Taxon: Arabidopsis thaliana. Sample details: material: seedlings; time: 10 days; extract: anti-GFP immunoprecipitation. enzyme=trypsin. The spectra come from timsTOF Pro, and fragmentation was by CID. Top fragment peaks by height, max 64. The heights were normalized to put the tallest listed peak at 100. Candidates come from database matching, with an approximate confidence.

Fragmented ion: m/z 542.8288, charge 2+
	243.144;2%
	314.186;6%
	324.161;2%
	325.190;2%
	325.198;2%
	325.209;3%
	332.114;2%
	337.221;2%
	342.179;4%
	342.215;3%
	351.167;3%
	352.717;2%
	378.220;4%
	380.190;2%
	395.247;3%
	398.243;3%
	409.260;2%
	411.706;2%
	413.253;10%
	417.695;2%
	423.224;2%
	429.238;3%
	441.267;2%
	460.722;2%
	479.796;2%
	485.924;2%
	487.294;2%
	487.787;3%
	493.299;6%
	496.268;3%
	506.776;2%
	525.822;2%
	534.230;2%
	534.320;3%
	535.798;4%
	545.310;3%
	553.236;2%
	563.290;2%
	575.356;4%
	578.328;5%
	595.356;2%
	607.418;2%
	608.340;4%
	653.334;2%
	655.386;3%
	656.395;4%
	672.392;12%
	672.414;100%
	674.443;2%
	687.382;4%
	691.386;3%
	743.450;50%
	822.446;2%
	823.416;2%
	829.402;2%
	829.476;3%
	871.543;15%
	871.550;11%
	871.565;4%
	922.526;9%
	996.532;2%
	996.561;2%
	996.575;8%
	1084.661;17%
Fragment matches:
575.36: y5
672.41: y6
743.45: y7
871.54: y8
493.30: y9^2
342.22: b3
413.25: b4
655.39: y6-NH3
325.19: b3-NH3
395.25: b4-H2O
534.32: precursor-NH3^2
1084.66: precursor
314.19: internal-NKA
Peptide call: VNKAPLSLSR
Conf.: 0.99
Elemental formula: C47H85N15O14; Precursor mass error: +2.8 ppm; Share of listed intensity explained: 58%; Backbone bonds with an ion: 5 of 9; Precursor neutral mass: 1083.643 Da